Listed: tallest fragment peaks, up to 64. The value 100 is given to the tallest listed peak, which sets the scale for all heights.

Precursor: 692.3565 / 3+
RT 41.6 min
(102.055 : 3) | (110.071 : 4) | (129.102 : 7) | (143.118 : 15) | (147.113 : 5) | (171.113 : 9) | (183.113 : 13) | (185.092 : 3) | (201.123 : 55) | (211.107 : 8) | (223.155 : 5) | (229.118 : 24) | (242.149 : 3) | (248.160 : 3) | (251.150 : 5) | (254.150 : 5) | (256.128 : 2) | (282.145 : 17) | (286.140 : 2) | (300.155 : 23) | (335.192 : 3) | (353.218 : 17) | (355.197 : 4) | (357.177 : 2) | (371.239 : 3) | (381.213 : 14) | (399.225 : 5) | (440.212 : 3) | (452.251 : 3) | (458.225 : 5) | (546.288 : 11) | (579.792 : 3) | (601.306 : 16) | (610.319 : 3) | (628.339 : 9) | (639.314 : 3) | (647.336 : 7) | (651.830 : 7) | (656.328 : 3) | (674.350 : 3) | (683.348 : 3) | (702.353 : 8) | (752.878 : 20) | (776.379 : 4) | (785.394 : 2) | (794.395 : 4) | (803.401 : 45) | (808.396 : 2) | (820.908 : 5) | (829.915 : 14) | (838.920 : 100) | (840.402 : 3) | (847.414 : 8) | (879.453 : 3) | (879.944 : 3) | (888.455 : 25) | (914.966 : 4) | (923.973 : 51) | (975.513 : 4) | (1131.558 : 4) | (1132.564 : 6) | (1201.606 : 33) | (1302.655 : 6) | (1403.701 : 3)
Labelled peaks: {"102.055": "a(1)", "129.102": "y(1)-H2O", "143.118": "internal VA-CO", "147.113": "y(1)", "171.113": "internal VA", "201.123": "a(2)", "211.107": "b(2)-H2O", "229.118": "b(2)", "242.149": "internal AVA", "248.160": "y(2)", "282.145": "b(3)-H2O", "300.155": "b(3)", "335.192": "y(3)", "355.197": "internal PEK", "381.213": "b(4)-H2O", "399.225": "b(4)", "452.251": "b(5)-H2O", "458.225": "internal EKAE", "546.288": "y(5)", "601.306": "y(11)²⁺", "647.336": "y(6)", "651.830": "y(12)²⁺", "656.328": "internal PEKAET", "702.353": "y(13)²⁺", "752.878": "y(14)²⁺", "776.379": "y(7)", "794.395": "y(15)-H2O²⁺", "803.401": "y(15)²⁺", "829.915": "y(16)-H2O²⁺", "838.920": "y(16)²⁺", "847.414": "y(8)", "879.453": "y(17)-H2O²⁺", "879.944": "y(17)-NH3²⁺", "888.455": "y(17)²⁺", "914.966": "y(18)-H2O²⁺", "923.973": "y(18)²⁺", "975.513": "y(9)", "1201.606": "y(11)", "1302.655": "y(12)", "1403.701": "y(13)"}
Putative peptide: EVAVATTTTPEKAETPNSTK (prob. 0.99)
Chemical formula: C87H147N23O35; Calculated monoisotopic mass: 2074.0430 Da; Protein match: Transcription termination factor Rho (rho, A0AAQ0RRM6); Protein positions: 128-147; Taxon: Bacteroides intestinalis; Order not shown by the fragments: E1-V2, P10-E11, P16-N17

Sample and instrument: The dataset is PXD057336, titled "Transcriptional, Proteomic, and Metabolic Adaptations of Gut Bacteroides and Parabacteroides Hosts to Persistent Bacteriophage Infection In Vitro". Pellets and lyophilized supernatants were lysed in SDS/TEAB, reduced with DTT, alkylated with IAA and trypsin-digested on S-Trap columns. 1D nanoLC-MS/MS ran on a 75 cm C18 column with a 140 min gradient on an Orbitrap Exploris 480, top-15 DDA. Proteolysis: trypsin. Run on Orbitrap Exploris 480, fragmented with HCD.